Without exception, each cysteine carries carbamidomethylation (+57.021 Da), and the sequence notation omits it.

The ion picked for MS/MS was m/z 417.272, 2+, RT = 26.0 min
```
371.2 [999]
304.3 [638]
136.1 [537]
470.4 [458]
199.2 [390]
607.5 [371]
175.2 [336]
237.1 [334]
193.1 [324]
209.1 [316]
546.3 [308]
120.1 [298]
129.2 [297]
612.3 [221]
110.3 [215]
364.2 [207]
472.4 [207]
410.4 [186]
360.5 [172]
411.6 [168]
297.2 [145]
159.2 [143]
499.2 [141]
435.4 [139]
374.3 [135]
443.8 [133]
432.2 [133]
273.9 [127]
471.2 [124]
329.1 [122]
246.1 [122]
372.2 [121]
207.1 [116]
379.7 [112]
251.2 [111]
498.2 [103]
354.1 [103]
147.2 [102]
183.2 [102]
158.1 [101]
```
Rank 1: ILHVPVR (near certain, 99%)
Elemental formula: C39H68N12O8 | Calculated mass: 832.5283 Da | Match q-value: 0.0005 | Measured neutral mass: 832.529 Da | Order taken from the database: P5-V6
Fragment matches: y1 at 175.2, y3 at 371.2, y4 at 470.4, y5 at 607.5, y5++ at 304.3, b3 at 364.2, y1-NH3 at 158.1, b2-H2O at 209.1, a2 at 199.2, Imm-H at 110.3, y3 isotope at 372.2, y4 isotope at 471.2

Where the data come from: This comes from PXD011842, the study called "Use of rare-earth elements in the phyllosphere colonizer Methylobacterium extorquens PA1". Sample from Methylorubrum extorquens PA1. Sample details: strain: PA1; material: bacterial cells. Digestion enzyme: trypsin. MS2 spectra: HCD, acquired on Orbitrap Fusion. Fragment m/z values are accurate only to about 0.5.